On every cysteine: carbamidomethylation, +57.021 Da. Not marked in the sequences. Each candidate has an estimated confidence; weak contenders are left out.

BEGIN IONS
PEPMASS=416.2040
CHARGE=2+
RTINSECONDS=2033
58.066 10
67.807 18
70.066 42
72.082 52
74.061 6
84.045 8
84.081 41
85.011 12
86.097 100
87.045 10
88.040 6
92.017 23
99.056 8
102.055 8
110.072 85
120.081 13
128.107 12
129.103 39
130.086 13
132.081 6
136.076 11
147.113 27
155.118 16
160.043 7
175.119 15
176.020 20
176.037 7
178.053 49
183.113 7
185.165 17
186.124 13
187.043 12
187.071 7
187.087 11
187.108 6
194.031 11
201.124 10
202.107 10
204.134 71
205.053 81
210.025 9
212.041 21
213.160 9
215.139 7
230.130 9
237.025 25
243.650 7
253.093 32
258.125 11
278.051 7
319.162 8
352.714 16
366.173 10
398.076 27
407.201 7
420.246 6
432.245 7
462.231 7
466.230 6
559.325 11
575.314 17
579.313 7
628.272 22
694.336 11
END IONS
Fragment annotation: y1 at 147.11; y2 at 204.13; y3 at 319.16; y4 at 466.23; y5 at 579.31; y6 at 694.34; b2 at 253.09; b3 at 366.17; b5 at 628.27; y1-H2O at 129.10; y1-NH3 at 130.09; y2-H2O at 186.12; y2-NH3 at 187.11; p-H2O++ at 407.20; imm(K-NH3) at 84.08; imm(L/I) at 86.10; imm(D) at 88.04; imm(H) at 110.07; imm(F) at 120.08
Candidate: HDIFDGK - 0.99
Calculated mass: 830.3923 Da
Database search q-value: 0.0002
From protein: Uncharacterized protein (WBGene00112426, A0A2A6CCN8)
Position in protein: 266-272
Organism: Pristionchus pacificus
Precursor neutral mass: 830.393 Da
Order not fixed by the main ion series: none

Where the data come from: Species listed for the study: Caenorhabditis briggsae and Pristionchus pacificus. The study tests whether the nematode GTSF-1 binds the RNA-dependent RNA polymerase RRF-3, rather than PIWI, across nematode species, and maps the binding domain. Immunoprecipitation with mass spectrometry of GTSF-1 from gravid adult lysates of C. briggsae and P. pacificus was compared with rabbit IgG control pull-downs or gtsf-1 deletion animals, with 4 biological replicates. Conditions of this sample: material: whole animals (gravid adults); genotype: wild type; treatment: IgG control (rabbit IgG); time: adult; extract: immunoprecipitation. The protease used was trypsin. The peptide ions were fragmented by HCD; the mass spectrometer was Q Exactive Plus.